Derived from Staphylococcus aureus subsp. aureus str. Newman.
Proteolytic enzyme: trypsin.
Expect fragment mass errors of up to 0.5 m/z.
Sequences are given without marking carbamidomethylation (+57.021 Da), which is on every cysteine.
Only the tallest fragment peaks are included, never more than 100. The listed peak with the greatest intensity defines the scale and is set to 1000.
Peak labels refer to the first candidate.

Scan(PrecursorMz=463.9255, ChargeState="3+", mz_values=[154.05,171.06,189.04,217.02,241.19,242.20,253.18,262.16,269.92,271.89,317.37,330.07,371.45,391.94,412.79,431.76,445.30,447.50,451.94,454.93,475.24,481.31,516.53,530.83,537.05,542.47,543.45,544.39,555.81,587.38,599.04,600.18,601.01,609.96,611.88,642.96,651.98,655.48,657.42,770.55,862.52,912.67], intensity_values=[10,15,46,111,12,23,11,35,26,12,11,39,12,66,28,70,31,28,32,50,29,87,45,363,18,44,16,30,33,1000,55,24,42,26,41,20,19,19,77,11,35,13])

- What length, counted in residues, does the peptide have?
  A total of 12 residues.

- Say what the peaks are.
  217.02 is b2; 262.16 is y2; 330.07 is b3; 431.76 is y7++; 481.31 is y8++; 530.83 is y9++; 555.81 is b10-H2O++; 587.38 is y10++; 862.52 is y7

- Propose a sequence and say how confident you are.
  SEIVVPIFKDDK (99%)

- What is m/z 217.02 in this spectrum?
  m/z 217.02 is due to b2, that is, the first 2 residues (SE), charge 1+.

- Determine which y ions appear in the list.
  y2, y7, y8, y9 and y10.

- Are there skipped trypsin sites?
  Yes; the enzyme missed 1, after K9.